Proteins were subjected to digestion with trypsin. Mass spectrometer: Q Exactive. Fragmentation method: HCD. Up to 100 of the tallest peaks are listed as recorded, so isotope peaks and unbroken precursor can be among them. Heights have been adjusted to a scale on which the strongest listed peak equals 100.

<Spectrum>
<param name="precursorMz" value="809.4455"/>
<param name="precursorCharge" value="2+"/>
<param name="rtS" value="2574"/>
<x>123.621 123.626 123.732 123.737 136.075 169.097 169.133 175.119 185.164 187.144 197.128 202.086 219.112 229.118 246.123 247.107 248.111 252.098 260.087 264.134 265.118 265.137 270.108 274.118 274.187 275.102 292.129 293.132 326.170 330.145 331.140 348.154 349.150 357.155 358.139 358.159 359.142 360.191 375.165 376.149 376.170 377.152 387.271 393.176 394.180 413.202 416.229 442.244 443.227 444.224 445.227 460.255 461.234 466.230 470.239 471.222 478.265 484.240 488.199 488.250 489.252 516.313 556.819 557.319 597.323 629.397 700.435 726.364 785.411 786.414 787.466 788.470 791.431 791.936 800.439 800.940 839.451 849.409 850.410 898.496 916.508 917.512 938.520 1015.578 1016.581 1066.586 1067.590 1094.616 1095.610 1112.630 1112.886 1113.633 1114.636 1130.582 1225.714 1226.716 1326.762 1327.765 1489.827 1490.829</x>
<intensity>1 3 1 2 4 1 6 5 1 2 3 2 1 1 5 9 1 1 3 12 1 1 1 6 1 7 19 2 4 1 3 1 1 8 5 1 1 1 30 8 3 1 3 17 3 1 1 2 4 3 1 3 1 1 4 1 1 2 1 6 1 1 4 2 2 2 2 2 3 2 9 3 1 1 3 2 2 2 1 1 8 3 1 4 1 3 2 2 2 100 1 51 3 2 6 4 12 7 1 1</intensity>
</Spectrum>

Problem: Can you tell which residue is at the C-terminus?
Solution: The residue is arginine (R).

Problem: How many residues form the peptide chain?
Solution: 14 residues long.

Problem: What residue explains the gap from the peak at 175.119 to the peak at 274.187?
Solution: The peaks are 99.068 apart, matching valine (V) with residue mass 99.068.

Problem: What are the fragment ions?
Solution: y1 +R at 175.119, y2 +V at 274.187, y3 +L at 387.271, y4 +E at 516.313, y5 +I at 629.397, y6 +A at 700.435, y7 +S at 787.466, y8 +E at 916.508, y9 +V at 1015.578, y10 +P at 1112.630, y10++ at 556.819, y11 +I at 1225.714, y12 +T at 1326.762, y13 +Y at 1489.827, b2 +QY at 292.129, b3 +T at 393.176, y8-H2O at 898.496, y10-H2O at 1094.616, y10-NH3 at 1095.610, b2-H2O at 274.118, b2-NH3 at 275.102, b3-H2O at 375.165, b3-NH3 at 376.149, b4-H2O at 488.250, a2 at 264.134, precursor-H2O++ at 800.439, PV-CO internal at 169.133, PV internal at 197.128, VE internal at 229.118, YT-H2O internal at 247.107, YT internal at 265.118, PVE internal at 326.170, PVES internal at 413.202, PVESA internal at 484.240, PVESAI internal at 597.323, Imm-Y at 136.075, YT-H2O internal 13C at 248.111, a2 13C at 265.137, b2 13C at 293.132, b3-H2O 13C at 376.170, b3-NH3 13C at 377.152, b3 13C at 394.180, b4-H2O 13C at 489.252, y10++ 13C at 557.319, y7 13C at 788.470, precursor-H2O++ 13C at 800.940, y8 13C at 917.512, y9 13C at 1016.581, y10 13C at 1113.633, y10 13C2 at 1114.636, y11 13C at 1226.716, y12 13C at 1327.765, y13 13C at 1490.829

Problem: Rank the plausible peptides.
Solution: QYTIPVESAIELVR (prob. 99%)
Probably mixed in: SGDLDPAIPIWMM[+15.9949]R, 2+, precursor 809.39. Ions: b3 at 260.087, b5 at 488.199, y6 at 849.409, y9 at 1130.582